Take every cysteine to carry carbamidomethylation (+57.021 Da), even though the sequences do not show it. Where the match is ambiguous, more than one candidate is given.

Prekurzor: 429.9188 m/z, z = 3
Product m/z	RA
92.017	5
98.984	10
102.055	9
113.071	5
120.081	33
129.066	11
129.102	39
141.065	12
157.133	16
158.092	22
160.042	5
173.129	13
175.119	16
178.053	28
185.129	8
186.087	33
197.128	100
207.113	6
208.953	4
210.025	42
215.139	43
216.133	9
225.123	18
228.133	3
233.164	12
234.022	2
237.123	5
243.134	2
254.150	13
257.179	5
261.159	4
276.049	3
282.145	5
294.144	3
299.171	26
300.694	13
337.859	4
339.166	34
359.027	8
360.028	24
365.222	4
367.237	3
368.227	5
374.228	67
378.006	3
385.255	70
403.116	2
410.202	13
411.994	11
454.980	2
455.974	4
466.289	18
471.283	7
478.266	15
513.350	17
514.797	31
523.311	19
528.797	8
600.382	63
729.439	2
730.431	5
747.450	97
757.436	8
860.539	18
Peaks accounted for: 102.055 is a1; 120.081 is imm(F); 157.133 is int. AI-CO; 158.092 is y1-NH3; 175.119 is y1; 185.129 is int. AI; 186.087 is int. NA; 215.139 is a2; 216.133 is int. SK; 225.123 is b2-H2O; 228.133 is int. LN; 233.164 is int. IF-CO; 243.134 is b2; 257.179 is y4^2+; 261.159 is int. IF; 299.171 is int. LNA; 300.694 is y5^2+; 339.166 is b3-H2O; 365.222 is y6-H2O^2+; 368.227 is y3-NH3; 374.228 is y6^2+; 385.255 is y3; 410.202 is b4-H2O; 466.289 is y8^2+; 513.350 is y4; 514.797 is y9-NH3^2+; 523.311 is y9^2+; 600.382 is y5; 729.439 is y6-H2O; 730.431 is y6-NH3; 747.450 is y6; 860.539 is y7
Match: ELNAIFSKPLR
Certainty: 99%
PTMs: none; Chemical formula: C59H98N16O16; Monoisotopic mass: 1286.7347 Da; Precursor error: -0.1 ppm; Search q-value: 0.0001

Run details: Sample species: Arabidopsis thaliana. The proteins were cleaved with trypsin. Data acquired on Q Exactive.